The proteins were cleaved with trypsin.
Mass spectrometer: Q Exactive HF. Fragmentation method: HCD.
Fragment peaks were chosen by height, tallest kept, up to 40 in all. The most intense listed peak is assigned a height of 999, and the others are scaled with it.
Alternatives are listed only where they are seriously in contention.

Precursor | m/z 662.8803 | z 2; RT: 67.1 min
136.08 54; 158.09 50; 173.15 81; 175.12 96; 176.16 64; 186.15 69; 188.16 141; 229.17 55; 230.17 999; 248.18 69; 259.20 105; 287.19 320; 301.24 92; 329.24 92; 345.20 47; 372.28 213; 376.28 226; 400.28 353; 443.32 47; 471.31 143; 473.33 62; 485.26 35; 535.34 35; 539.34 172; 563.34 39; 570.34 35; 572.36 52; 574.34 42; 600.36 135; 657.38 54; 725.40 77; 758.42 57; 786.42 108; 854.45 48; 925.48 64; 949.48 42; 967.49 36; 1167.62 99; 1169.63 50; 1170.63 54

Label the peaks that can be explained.
136.08  Imm-Y
230.17  intact tag
259.20  a1
287.19  b1
372.28  a2
376.28  y1
400.28  b2
443.32  a3
471.31  b3
539.34  y2
572.36  a4
600.36  b4
657.38  b5
725.40  y4
758.42  a6
786.42  b6
854.45  y5
925.48  y6
949.48  b7

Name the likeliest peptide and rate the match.
#1 [+229.1629]-GLAEGEYK[+229.1629] (prob. 0.99)

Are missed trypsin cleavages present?
Count: 0.